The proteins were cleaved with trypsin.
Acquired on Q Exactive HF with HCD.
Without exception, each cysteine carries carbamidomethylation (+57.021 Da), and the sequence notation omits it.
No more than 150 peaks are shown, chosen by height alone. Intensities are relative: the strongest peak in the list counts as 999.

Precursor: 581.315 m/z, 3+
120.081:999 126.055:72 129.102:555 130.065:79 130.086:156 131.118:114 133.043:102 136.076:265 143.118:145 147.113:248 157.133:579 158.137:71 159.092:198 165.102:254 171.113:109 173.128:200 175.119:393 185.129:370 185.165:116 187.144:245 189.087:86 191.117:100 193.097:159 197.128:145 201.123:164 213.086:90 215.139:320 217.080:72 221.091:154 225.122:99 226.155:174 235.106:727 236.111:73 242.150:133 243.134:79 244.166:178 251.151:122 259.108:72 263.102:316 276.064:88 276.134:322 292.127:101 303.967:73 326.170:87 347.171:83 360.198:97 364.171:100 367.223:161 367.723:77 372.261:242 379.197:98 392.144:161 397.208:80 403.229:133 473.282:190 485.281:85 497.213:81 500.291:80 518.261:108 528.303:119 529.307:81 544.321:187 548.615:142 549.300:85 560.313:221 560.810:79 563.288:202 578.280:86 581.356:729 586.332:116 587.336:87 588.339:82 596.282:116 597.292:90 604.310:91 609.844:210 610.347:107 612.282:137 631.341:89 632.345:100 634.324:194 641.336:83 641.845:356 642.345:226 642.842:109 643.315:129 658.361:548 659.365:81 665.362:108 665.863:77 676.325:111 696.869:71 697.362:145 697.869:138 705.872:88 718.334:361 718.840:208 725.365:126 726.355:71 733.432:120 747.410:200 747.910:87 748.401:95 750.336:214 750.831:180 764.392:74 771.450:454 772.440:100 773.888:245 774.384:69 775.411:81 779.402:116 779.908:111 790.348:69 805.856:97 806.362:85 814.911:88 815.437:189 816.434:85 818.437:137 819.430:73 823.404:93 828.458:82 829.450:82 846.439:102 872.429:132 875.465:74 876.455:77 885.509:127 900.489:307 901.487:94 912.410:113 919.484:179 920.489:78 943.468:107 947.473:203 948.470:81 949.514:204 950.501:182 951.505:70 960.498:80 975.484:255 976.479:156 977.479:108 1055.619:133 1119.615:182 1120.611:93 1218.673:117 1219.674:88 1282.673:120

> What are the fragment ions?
{"147.113": "y1", "733.432": "y6", "367.223": "y6++", "949.514": "y8", "1119.615": "y10", "560.313": "y10++", "1282.673": "y11", "641.845": "y11++", "705.872": "y12++", "779.402": "y13++", "814.911": "y14++", "185.129": "b2", "129.102": "y1-H2O", "130.086": "y1-NH3", "885.509": "y8-CH4SO", "1055.619": "y10-CH4SO", "609.844": "y11-CH4SO++", "696.869": "y12-H2O++", "697.362": "y12-NH3++", "747.410": "y13-CH4SO++", "775.411": "b7-H2O", "876.455": "b8-H2O", "631.341": "b11-NH3++", "157.133": "a2", "347.171": "int(AFQ)", "120.081": "immonium F", "136.076": "immonium Y", "158.137": "a2 M+1", "367.723": "y6++ M+1", "560.810": "y10++ M+1", "610.347": "y11-CH4SO++ M+1", "642.345": "y11++ M+1", "642.842": "y11++ M+2", "697.869": "y12-NH3++ M+1", "747.910": "y13-CH4SO++ M+1", "779.908": "y13++ M+1", "1120.611": "y10 M+1"}

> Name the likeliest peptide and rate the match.
IAFQYGITDLRGM(+15.99)LK [0.99]
Likely co-fragmented peptide: DFELNALNAR/2 at m/z 581.80, with y1 175.119, b2 263.102, y3 360.198, b3 392.144, y4 473.282, y5 544.321, y6 658.361, y7 771.450, y8 900.489